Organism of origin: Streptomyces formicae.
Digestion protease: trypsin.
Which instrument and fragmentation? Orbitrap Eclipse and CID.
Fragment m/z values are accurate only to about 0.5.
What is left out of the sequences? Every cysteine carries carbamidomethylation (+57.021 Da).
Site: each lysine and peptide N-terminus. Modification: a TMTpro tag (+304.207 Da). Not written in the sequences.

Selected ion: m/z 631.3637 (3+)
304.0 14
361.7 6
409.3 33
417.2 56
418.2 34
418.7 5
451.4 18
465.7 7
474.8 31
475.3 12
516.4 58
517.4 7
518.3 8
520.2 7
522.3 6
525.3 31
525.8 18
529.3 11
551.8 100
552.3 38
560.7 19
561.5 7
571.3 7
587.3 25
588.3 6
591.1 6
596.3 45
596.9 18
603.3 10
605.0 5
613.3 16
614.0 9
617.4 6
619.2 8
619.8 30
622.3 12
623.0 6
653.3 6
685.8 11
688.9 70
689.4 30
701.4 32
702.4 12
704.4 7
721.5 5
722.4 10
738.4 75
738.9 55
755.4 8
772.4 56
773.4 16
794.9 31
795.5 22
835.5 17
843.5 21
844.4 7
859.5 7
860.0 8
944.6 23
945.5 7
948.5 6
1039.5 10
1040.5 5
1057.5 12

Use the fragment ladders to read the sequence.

For precursor m/z 631.3637 and charge 3+: neutral mass 1891.069 Da.

The y-ion series, read from the C-terminus, with a start of 19.018 (water plus a proton):
y2 304.0: +285.0 = a gap (could be E + R, or V + W, in either order)
y3 417.2: +113.2 = L/I
y4 516.4: +99.2 = V
y5 587.3: +70.9 = A
y6 701.4: +114.1 = N
y7 772.4: +71.0 = A
y8 843.5: +71.1 = A
y9 944.6: +101.1 = T
y10 1057.5: +112.9 = L/I
From the end of the y ladder to the whole peptide (MH+): 834.6 = a gap that this step does not resolve

The b series is read from the N-terminus and starts from a proton (1.007):
b(n) 722.4: +721.4 = a gap that this step does not resolve
b(n) 835.5: +113.1 = L/I
b(n) 948.5: +113.0 = L/I

Together the steps give {721.4}LLTAANAVL{285.0}, with each open stretch written as its mass. Mass does not tell L from I, so L stands for either.

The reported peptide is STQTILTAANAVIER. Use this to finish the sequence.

Gap 721.4 -> [+304.2071]-STQT (721.393)
Gap 285.0 -> ER (285.144)
Calculated mass 1891.070 Da; observed 1891.069 Da.

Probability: 99%
Peak identities: 551.8 is b8-H2O++, 738.4 is b12++, 688.9 is b11++, 516.4 is y4, 417.2 is y3, 772.4 is y7, 596.3 is b9++, 701.4 is y6, 794.9 is b13++, 525.3 is b7++, 587.3 is y5, 944.6 is y9, 843.5 is y8, 560.7 is b8++, 835.5 is b5, 773.4 is y7 13C, 304.0 is y2, 702.4 is y6 13C, 475.3 is b2-H2O, 1057.5 is y10, 529.3 is y10++, 722.4 is b4, 603.3 is b3-H2O, 844.4 is y8 13C, 704.4 is b4-H2O, 517.4 is y4 13C, 945.5 is y9 13C, 859.5 is b14++, 653.3 is b10++, 948.5 is b6, 588.3 is y5 13C